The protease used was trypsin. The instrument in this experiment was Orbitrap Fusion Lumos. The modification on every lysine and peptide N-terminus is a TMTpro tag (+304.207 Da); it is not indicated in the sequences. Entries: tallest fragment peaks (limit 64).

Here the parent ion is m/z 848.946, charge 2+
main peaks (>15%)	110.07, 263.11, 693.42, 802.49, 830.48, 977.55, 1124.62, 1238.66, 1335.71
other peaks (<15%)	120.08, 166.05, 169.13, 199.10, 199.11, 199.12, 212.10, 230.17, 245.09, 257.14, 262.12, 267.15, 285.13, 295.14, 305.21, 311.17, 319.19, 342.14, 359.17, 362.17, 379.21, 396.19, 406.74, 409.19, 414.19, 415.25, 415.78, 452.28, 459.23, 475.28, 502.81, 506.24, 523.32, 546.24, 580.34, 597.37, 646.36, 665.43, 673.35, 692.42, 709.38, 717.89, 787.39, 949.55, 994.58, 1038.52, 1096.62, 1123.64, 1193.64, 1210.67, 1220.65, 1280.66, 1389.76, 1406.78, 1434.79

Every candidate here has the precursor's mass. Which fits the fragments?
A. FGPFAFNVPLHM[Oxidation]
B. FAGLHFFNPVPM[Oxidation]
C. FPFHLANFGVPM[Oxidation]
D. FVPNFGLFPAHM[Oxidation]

Choice B (FAGLHFFNPVPM[Oxidation]). Count the b and y ions that match: 2 for A, 15 for B, 7 for C and 2 for D.

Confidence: 85%
Other possibilities: FAGLHFFNPVP[Oxidation]M [15%]
Fragment assignments for the first candidate: 110.07 Imm-H | 120.08 Imm-F | 166.05 y1 | 199.11 y2-64 | 212.10 NP internal | 245.09 y2-18 | 257.14 HF-28 internal | 262.12 FN internal | 263.11 y2 | 267.15 FF-28 internal | 285.13 HF internal | 295.14 FF internal | 305.21 whole tag | 311.17 NPV internal | 359.17 FNP internal | 362.17 y3 | 379.21 AGLH internal | 409.19 FFN internal | 452.28 b1 | 459.23 y4 | 506.24 FFNP internal | 523.32 b2 | 546.24 HFFN internal | 580.34 b3 | 665.43 a4 | 693.42 b4 | 709.38 b10-17^2+ | 717.89 b10^2+ | 802.49 a5 | 830.48 b5 | 949.55 a6 | 977.55 b6 | 1096.62 a7 | 1124.62 b7 | 1210.67 a8 | 1220.65 b8-18 | 1238.66 b8 | 1335.71 b9 | 1406.78 a10 | 1434.79 b10